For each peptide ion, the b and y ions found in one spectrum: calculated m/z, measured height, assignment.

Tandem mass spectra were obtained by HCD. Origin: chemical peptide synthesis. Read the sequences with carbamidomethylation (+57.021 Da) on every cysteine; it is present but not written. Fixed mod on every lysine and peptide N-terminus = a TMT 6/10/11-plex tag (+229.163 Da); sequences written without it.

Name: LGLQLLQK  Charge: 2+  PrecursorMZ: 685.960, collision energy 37
343.254,609 = b1
376.276,679 = y1
400.276,539 = b2
486.326,50 = y6 2+
504.334,729 = y2
513.360,549 = b3
617.418,689 = y3
641.418,999 = b4
730.502,500 = y4
754.502,749 = b5
858.561,360 = y5
867.586,509 = b6
971.645,140 = y6
995.645,290 = b7
1028.667,609 = y7

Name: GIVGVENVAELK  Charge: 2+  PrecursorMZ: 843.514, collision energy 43
287.192,979 = b1
376.276,609 = y1
400.276,999 = b2
489.360,390 = y2
499.344,440 = b3
556.366,609 = b4
618.402,150 = y3
655.434,240 = b5
689.440,180 = y4
784.477,210 = b6
788.508,60 = y5
898.520,300 = b7
902.551,60 = y6
997.588,100 = b8
1031.593,60 = y7
1068.625,70 = b9
1130.662,10 = y8
1187.683,50 = y9
1197.668,50 = b10
1286.752,10 = y10

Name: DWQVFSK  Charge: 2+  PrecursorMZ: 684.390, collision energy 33
345.197,999 = b1
376.276,290 = y1
463.308,500 = y2
531.276,410 = b2
610.376,969 = y3
659.335,829 = b3
709.445,579 = y4
758.403,549 = b4
837.503,340 = y5
905.472,230 = b5
992.504,110 = b6
1023.582,430 = y6

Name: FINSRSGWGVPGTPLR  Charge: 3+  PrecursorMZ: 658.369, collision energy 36
175.119,946 = y1
320.692,158 = y6 2+
377.239,158 = b1
385.256,158 = y3
424.253,105 = b5 2+
490.323,105 = b2
543.325,105 = y5
604.366,158 = b3
617.830,210 = b9 2+
640.378,999 = y6
667.364,473 = b10 2+
685.370,53 = y13 2+
691.398,53 = b4
739.446,158 = y7
744.401,210 = b12 2+
794.925,263 = b13 2+
796.468,315 = y8
798.934,105 = y15 2+
843.452,53 = b14 2+
899.994,263 = b15 2+
982.547,53 = y9
1039.568,105 = y10
1126.600,158 = y11